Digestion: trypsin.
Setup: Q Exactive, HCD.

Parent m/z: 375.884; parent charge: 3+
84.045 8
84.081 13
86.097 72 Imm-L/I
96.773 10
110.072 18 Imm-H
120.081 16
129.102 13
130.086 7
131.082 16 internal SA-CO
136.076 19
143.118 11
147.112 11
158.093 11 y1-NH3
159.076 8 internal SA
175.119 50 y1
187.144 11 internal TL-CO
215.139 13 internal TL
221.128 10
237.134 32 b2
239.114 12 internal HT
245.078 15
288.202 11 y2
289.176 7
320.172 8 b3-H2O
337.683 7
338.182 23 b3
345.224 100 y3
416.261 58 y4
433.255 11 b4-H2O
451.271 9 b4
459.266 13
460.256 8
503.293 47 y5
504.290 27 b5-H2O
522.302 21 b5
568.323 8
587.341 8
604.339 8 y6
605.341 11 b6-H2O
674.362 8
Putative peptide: VHTLATSAGIR (0.99)
Molecular formula: C48H84N16O15
Calculated mass: 1124.6302 Da
Bond coverage: 9 of 10
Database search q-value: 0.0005
Measured neutral mass: 1124.630 Da